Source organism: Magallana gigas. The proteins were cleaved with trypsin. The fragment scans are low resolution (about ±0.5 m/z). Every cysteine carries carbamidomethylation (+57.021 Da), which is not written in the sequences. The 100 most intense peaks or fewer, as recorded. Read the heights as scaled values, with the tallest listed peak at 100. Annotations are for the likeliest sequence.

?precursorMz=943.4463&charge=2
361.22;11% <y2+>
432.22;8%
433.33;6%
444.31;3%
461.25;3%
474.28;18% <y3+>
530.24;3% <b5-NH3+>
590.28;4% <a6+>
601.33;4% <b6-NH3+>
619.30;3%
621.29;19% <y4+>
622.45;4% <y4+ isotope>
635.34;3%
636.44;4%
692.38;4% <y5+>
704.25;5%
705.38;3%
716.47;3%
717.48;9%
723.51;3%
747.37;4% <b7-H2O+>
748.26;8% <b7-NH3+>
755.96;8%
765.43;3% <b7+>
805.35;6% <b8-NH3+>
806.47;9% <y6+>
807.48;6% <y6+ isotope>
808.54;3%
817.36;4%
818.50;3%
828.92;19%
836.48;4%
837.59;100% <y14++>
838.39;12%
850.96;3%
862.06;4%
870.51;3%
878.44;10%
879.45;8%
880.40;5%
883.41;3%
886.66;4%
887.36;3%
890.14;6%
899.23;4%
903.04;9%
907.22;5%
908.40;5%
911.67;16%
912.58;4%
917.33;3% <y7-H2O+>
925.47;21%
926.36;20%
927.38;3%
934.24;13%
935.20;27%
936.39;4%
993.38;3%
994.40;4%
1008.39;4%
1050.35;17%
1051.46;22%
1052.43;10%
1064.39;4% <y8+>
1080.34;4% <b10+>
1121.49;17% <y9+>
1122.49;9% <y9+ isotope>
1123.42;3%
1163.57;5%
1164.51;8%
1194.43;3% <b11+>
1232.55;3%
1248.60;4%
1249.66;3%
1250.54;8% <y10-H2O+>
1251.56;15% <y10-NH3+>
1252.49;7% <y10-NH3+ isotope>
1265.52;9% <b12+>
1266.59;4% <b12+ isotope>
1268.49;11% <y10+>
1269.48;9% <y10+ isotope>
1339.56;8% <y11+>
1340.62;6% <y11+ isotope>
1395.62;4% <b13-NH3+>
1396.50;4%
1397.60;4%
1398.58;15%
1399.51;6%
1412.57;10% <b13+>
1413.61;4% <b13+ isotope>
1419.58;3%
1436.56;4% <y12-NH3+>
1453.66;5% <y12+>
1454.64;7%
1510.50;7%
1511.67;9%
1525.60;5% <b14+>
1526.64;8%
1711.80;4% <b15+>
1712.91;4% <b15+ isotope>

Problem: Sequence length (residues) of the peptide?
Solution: 16 residues in total.

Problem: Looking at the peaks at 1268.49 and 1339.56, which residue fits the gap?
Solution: Taking the difference yields 71.07, in agreement with alanine (A), residue mass 71.04.

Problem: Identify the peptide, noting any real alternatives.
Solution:
  IVYGNAM(ox)GEENAFLWR (confidence 99%)

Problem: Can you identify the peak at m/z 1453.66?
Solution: That's y12+ at m/z 1453.66, in other words the last 12 residues (NAMGEENAFLWR), charge 1+.

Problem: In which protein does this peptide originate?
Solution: Phosphate carrier protein, mitochondrial (CGI_10012871, K1QYT5), residues 287 to 302 (other genes whose proteins hold it: 1).

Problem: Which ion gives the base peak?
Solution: That's y14++ at m/z 837.59, in other words the last 14 residues (YGNAMGEENAFLWR), charge 2+.

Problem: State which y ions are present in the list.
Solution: y2, y3, y4, y5, y6, y8, y9, y10, y11, y12 and y14.